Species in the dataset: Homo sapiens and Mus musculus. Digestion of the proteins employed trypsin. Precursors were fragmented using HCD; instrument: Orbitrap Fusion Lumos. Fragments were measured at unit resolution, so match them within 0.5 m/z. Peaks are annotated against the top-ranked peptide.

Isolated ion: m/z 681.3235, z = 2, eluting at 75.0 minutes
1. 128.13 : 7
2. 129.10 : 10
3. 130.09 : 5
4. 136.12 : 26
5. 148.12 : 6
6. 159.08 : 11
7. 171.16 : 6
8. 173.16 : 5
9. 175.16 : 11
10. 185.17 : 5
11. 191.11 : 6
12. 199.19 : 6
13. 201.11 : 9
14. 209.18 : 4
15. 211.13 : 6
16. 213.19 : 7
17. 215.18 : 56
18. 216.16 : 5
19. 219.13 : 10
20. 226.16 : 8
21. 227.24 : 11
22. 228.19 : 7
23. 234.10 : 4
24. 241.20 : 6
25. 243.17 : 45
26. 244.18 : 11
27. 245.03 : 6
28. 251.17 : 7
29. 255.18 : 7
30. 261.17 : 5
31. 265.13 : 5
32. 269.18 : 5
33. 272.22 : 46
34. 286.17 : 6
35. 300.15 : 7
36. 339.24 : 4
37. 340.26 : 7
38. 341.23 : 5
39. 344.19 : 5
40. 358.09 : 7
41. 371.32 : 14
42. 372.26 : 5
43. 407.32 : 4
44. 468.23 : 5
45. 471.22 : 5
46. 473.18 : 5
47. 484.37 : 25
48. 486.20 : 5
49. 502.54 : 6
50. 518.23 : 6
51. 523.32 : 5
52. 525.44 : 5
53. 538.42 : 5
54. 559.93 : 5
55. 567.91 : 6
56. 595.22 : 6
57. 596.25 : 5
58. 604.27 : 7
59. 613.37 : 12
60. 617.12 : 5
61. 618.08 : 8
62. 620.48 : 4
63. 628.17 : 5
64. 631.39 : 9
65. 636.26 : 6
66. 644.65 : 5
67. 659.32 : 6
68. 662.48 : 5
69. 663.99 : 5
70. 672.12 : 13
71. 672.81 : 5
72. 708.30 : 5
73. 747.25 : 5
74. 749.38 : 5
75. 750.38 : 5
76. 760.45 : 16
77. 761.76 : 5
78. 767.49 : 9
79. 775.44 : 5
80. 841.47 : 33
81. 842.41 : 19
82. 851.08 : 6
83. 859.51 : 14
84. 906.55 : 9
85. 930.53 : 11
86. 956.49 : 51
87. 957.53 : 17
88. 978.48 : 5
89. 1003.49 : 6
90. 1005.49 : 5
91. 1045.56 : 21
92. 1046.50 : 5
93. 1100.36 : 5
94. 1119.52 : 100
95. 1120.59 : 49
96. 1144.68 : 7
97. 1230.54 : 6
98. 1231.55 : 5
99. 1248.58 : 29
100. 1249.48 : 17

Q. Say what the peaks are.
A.
- 175.16: y1
- 272.22: y2
- 371.32: y3
- 484.37: y4
- 613.37: y5
- 841.47: y6
- 956.49: y7
- 1119.52: y8
- 1248.58: y9
- 243.17: b2
- 749.38: b5
- 255.18: y2-NH3
- 1230.54: y9-H2O
- 215.18: a2
- 672.12: precursor-H2O^2
- 136.12: immonium Y
- 372.26: y3+i
- 842.41: y6+i
- 957.53: y7+i
- 1120.59: y8+i
- 1249.48: y9+i

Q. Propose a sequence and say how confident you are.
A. IEYDC[Nethylmaleimide]ELVPR (secure)

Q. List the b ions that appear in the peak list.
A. b2 and b5.

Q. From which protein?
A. Protein RCC2 (RCC2, Q9P258, Homo sapiens), residues 301 to 310; number of other genes with the same peptide: 1.

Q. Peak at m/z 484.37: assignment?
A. Peak m/z 484.37 -> y4: the last 4 residues (LVPR), charge 1+.

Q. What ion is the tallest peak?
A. Peak m/z 1119.52 -> y8: the last 8 residues (YDCELVPR), charge 1+.